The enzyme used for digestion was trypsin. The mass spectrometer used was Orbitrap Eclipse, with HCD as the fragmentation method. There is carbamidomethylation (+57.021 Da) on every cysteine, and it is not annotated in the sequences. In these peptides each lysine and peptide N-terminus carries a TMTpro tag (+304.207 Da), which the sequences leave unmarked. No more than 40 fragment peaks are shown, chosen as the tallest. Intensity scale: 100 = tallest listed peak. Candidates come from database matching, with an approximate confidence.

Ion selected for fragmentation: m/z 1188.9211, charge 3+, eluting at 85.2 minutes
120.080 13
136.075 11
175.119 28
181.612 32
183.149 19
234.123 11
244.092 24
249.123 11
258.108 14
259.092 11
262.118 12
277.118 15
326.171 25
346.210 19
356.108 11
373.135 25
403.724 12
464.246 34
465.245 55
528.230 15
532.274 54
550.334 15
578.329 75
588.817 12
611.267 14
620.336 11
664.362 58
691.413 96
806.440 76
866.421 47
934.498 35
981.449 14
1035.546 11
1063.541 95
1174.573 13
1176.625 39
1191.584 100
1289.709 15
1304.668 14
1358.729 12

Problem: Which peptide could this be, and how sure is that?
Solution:
- CLIDQELLSMANFEEYIPLDSDTVSTTR: 0.99

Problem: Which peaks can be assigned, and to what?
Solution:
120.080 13 Imm-F
136.075 11 Imm-Y
175.119 28 y1
181.612 32 n/a
183.149 19 n/a
234.123 11 NF-CO internal
244.092 24 DQ internal
249.123 11 FE-CO internal
258.108 14 QE internal
259.092 11 EE internal
262.118 12 NF internal
277.118 15 FE internal
326.171 25 PLD internal
346.210 19 n/a
356.108 11 n/a
373.135 25 DQE internal
403.724 12 n/a
464.246 34 y4
465.245 55 b1
528.230 15 PLDSD internal
532.274 54 n/a
550.334 15 a2
578.329 75 b2
588.817 12 n/a
611.267 14 n/a
620.336 11 n/a
664.362 58 y6
691.413 96 b3
806.440 76 b4
866.421 47 y8
934.498 35 b5
981.449 14 y9
1035.546 11 a6
1063.541 95 b6
1174.573 13 n/a
1176.625 39 b7
1191.584 100 y11
1289.709 15 b8
1304.668 14 y12
1358.729 12 b9-H2O

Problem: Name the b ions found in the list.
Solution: b1, b2, b3, b4, b5, b6, b7 and b8.

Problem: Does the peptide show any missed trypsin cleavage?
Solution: Zero.

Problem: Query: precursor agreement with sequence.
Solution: The error is +2.2 ppm relative to the theoretical m/z of 1188.9185.